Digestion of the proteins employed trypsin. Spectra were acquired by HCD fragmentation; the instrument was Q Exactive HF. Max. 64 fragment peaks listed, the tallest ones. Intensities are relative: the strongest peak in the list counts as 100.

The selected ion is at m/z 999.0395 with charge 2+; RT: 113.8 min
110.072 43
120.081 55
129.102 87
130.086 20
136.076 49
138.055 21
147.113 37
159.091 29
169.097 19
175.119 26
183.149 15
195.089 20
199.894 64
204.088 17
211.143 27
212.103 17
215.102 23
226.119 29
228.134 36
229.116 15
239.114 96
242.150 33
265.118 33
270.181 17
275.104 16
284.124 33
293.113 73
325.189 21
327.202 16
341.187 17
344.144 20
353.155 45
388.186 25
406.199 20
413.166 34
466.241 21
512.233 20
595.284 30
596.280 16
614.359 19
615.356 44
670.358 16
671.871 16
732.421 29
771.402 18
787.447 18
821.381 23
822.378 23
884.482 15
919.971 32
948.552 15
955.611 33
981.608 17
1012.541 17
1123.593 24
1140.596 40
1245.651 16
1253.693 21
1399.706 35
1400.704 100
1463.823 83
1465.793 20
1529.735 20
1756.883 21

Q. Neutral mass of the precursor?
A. M = (m/z − 1.00728) × 2 = 1996.064 Da.

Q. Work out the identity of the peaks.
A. y_1-18 129.102 | y_13 1463.823 | b_2 293.113 | imm. Y 136.076 | imm. H 110.072 | y_10 1140.596 | y_1 147.113 | a_2 265.118 | y_13^2+ 732.421 | b_3-18 388.186 | y_10-17 1123.593 | y_11 1253.693 | y_1-17 130.086 | b_3 406.199 | y_7 771.402 | y_14-18^2+ 787.447 | y_9 1012.541 | y_3 341.187 | y_6 670.358 | b_2-18 275.104 | y_8 884.482

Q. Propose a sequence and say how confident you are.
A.
1. EYIQPLIQQLTSELHGK [99%]

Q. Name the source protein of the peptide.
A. Apolipophorin (GEV33_014302, A0A8J6LD42), residues 3077 to 3093.

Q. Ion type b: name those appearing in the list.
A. b2 and b3.

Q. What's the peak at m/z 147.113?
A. m/z 147.113 is assigned as y_1, that is, the last residue (K), charge 1+.

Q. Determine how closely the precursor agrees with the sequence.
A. The calculated value is m/z 999.0387, and the resulting error is +0.8 ppm.